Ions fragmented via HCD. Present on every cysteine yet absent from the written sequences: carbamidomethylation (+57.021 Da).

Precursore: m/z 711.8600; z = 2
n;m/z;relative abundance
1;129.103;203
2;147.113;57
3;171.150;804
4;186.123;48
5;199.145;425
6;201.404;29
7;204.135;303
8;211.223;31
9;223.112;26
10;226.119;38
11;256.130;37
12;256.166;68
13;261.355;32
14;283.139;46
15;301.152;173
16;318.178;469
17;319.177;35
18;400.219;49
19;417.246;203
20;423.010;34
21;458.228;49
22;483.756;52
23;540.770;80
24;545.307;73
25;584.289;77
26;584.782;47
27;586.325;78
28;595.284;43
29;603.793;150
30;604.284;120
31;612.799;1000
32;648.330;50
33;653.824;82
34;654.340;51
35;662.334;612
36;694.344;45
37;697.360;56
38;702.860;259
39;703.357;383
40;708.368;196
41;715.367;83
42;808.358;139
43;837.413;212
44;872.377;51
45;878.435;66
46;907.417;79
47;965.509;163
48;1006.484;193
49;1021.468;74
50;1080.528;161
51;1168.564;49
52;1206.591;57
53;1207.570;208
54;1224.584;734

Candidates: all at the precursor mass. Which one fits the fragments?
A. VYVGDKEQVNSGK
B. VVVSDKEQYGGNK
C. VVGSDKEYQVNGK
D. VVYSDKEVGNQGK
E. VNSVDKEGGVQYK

C, peptide VVGSDKEYQVNGK. How many b and y ions does each candidate match? 3 for A, 6 for B, 21 for C, 6 for D and 4 for E.

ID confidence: high, 90%
Interpreted peaks: 612.799 y11^2+, 171.150 a2, 1224.584 y11, 662.334 y12^2+, 318.178 y3, 199.145 b2, 703.357 parent-17^2+, 204.135 y2, 702.860 parent-18^2+, 837.413 y7, 1207.570 y11-17, 129.103 y1-18, 417.246 y4, 708.368 y6, 1006.484 b9, 301.152 y3-17, 965.509 y8, 1080.528 y9, 603.793 y11-18^2+, 604.284 y11-17^2+, 715.367 b7, 653.824 y12-17^2+, 540.770 y9^2+, 586.325 b6, 584.289 y10^2+, 545.307 y5, 256.166 b3, 878.435 b8, 1206.591 y11-18, 147.113 y1, 697.360 b7-18, 400.219 y4-17, 458.228 b5, 186.123 y2-18